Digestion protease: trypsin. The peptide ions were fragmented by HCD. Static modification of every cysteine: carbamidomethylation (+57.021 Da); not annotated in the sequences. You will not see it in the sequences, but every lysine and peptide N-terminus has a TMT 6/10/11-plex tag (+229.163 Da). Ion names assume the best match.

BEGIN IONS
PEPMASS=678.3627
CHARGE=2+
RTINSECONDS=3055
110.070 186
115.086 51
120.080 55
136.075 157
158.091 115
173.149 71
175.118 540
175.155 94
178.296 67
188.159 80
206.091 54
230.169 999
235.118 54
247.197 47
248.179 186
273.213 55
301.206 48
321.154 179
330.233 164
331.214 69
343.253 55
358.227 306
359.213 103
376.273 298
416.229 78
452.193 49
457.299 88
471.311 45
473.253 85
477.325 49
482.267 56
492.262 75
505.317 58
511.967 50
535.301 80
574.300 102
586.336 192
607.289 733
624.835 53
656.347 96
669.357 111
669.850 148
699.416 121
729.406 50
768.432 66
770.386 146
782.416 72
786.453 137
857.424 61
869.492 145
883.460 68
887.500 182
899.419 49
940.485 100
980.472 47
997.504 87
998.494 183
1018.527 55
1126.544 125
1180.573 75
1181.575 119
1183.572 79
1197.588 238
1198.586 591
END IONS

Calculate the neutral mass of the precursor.
The calculation (m/z − 1.00728) × 2 returns 1354.711 Da.

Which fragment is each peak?
136.08,imm Y
158.09,y1-NH3
175.12,y1
230.17,cleaved tag
321.15,y2-NH3
330.23,a1
358.23,b1
452.19,y3-NH3
457.30,b2
586.34,b3
669.36,parent-H2O++
669.85,parent-NH3++
699.42,b4
768.43,b5-H2O
770.39,y6
786.45,b5
869.49,b6-H2O
887.50,b6
899.42,y7
980.47,y8-H2O
998.49,y8
1018.53,b7

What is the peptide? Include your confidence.
  QVELSTMYR (confidence 99%)

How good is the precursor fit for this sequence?
A theoretical m/z of 678.3632 puts the error at -0.7 ppm.

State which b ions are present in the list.
b1, b2, b3, b4, b5, b6 and b7.

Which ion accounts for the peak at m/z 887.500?
m/z 887.500 corresponds to b6, i.e. the first 6 residues (QVELST), charge 1+.

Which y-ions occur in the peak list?
y1, y6, y7 and y8.